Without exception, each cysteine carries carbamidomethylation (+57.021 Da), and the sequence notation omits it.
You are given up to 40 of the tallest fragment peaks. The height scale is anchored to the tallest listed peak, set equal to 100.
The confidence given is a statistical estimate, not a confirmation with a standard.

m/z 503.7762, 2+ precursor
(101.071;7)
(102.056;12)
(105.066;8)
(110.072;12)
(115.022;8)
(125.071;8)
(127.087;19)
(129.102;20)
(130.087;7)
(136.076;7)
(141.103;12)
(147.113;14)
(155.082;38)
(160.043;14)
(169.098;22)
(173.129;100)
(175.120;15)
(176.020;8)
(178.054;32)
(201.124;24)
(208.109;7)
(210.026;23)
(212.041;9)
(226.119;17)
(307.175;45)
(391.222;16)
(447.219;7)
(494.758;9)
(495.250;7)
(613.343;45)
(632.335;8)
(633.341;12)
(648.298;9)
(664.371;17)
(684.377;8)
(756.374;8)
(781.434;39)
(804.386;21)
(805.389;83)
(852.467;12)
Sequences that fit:
  GPAPAPAAAAGR, secure
Modified residues: none
Theoretical neutral mass: 1005.5356 Da
Precursor mass error: +2.3 ppm
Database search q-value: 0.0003
Source protein: Translation initiation factor IF-2 (infB, A0ABT6THF9)
Position in protein: 361-372
Residues the ladder does not order: G1-P2, P6-A8, A9-G11
What each peak is:
| m/z | ion |
|---|---|
| 127.087 | a2+ |
| 155.082 | b2+ |
| 175.120 | y1+ |
| 208.109 | b3-H2O+ |
| 226.119 | b3+ |
| 307.175 | y7++ |
| 391.222 | y9++ |
| 613.343 | y7+ |
| 633.341 | b8+ |
| 684.377 | y8+ |
| 781.434 | y9+ |
| 852.467 | y10+ |

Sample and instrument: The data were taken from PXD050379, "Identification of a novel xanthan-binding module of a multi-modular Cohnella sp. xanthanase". The sample derives from Cohnella sp. Experimental condition: strain: 56 VKM B-36720; genome: JAZDQE000000000; material: culture supernatant (secretome); extract: in-gel tryptic digest. Protease: trypsin. MS instrument: Q Exactive HF | fragmentation: HCD.